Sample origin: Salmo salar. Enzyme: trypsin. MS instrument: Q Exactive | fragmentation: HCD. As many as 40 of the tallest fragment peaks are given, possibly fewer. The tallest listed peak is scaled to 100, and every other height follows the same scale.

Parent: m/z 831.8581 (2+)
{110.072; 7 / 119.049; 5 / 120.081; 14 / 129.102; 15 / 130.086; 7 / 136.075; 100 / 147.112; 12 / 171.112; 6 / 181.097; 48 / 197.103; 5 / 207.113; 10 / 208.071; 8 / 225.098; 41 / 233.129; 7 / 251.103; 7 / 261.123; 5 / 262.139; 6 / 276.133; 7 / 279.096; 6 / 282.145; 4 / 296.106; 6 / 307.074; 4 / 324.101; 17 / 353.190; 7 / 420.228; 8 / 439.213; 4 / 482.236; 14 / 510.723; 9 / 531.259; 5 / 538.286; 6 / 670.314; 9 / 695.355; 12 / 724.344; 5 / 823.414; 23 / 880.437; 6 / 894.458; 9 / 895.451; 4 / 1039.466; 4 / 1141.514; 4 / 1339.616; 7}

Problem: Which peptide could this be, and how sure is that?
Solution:
1. YC(cam)PTTC(cam)GVADYLN(deam)K	0.99

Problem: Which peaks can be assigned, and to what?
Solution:
- immonium Y, 136.075
- y7, 823.414
- b2, 324.101
- y1-H2O, 129.102
- y1, 147.112
- y12++, 670.314
- internal DY-CO, 251.103
- y1-NH3, 130.086
- y12, 1339.616
- internal VA, 171.112
- y4, 538.286
- internal DY, 279.096
- y2, 262.139
- a2, 296.106
- y8, 880.437
- y6, 724.344
- y10, 1141.514

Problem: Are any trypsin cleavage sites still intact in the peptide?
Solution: Count: 0.

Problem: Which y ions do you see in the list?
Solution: y1, y2, y4, y6, y7, y8, y10 and y12.